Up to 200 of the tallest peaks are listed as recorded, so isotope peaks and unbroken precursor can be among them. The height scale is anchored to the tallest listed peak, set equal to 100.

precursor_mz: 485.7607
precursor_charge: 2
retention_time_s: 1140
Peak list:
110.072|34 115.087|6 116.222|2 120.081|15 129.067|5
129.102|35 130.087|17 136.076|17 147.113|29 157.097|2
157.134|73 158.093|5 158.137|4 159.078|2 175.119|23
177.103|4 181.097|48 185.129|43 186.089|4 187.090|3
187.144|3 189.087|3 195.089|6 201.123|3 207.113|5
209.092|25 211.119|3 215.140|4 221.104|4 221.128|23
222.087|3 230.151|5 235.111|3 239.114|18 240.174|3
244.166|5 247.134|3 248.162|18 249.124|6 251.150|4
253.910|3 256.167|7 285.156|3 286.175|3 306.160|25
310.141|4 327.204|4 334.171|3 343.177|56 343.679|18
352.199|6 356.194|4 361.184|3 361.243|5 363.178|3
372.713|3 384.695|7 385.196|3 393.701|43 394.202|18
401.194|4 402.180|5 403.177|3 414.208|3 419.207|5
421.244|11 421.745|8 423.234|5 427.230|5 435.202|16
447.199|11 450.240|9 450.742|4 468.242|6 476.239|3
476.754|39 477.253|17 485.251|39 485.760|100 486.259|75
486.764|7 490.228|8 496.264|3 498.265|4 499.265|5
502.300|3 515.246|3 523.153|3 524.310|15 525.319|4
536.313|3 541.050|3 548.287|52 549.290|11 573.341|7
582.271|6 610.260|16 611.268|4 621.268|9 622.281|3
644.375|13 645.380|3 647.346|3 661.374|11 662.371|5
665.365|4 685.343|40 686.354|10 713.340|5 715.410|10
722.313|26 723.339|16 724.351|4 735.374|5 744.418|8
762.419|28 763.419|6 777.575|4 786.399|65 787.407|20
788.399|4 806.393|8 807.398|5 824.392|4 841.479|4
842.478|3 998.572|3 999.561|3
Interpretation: ALTHLEMR [high, 99%]
Chemical formula: C41H71N13O12S; Calculated monoisotopic mass: 969.5066 Da; Precursor error: +0.3 ppm; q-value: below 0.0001
What each peak is: H immonium = 110.072 | a2 = 157.134 | y1-NH3 = 158.093 | a2 isotope = 158.137 | y1 = 175.119 | b2 = 185.129 | internal-LT-CO = 187.144 | internal-TH-CO = 211.119 | internal-LT = 215.140 | internal-TH-H2O = 221.104 | internal-TH = 239.114 | internal-HL = 251.150 | b3 = 286.175 | y2 = 306.160 | y5-H2O 2+ = 334.171 | y5 2+ = 343.177 | y5 2+ isotope = 343.679 | internal-LTH = 352.199 | y6-H2O 2+ = 384.695 | y6-H2O 2+ isotope = 385.196 | y6 2+ = 393.701 | y6 2+ isotope = 394.202 | b4 = 423.234 | y3 = 435.202 | y7 2+ = 450.240 | y7 2+ isotope = 450.742 | precursor-H2O 2+ = 476.754 | precursor-H2O 2+ isotope = 477.253 | precursor 2+ = 485.760 | precursor 2+ isotope = 486.259 | precursor 2+ 2nd isotope = 486.764 | b5 = 536.313 | y4 = 548.287 | y4 isotope = 549.290 | b6-H2O = 647.346 | b6 = 665.365 | y5 = 685.343 | y6 = 786.399 | y6 isotope = 787.407

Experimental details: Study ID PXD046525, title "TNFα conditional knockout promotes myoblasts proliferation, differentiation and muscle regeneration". Source species: Mus musculus. The study asks how loss of TNFα in muscle affects myoblast differentiation and which proteins in the TNFα pathway change. Primary myoblasts from floxed control and TNFα conditional knockout mice were differentiated for 2 days, and their nuclear and cytoplasmic proteins were profiled separately. The sample: material: primary myoblasts; genotype: floxed control (Tnf flox); time: 2 days differentiation; extract: nuclear protein fraction. Digestion protease: trypsin. MS instrument: Orbitrap Exploris 480 | fragmentation: HCD.